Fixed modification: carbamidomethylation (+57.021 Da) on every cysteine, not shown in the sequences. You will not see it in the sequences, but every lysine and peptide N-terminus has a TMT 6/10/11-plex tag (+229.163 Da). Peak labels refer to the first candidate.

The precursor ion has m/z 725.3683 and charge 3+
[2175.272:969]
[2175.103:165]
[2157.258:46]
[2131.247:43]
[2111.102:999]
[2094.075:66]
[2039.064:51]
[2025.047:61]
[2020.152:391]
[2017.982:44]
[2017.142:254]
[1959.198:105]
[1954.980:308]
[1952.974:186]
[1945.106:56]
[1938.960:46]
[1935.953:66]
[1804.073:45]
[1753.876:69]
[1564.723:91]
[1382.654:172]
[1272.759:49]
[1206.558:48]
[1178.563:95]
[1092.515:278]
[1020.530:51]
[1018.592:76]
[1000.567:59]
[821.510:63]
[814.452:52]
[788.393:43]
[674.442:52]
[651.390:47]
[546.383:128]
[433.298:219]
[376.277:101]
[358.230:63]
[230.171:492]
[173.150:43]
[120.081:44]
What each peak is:
y1: 376.277
y2: 433.298
y3: 546.383
y4: 674.442
y5: 821.510
b1: 358.230
b8: 1092.515
b9: 1206.558
y7-CH4SO: 1018.592
b12-CH4SO: 1564.723
a9: 1178.563
immonium F: 120.081
tag ion: 230.171
Proposed peptides:
1) QSSSSRDDNM[Oxidation]FQIGK (secure)
Formula: C84[13C]8H150N24[15N]2O32S
Monoisotopic mass: 2173.0839 Da
Intensity explained: 28%
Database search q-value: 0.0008
Taxon: Homo sapiens
Observed mass: 2173.083 Da
Residues whose order the peaks leave open: S2-D8

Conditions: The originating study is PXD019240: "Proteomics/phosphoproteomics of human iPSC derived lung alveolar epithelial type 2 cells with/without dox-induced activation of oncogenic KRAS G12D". The sample derives from Homo sapiens. Proteolysis was carried out with trypsin. These spectra were measured on Q Exactive HF-X. Fragment m/z values are singly charged equivalents where a charge could be assigned, and as recorded otherwise.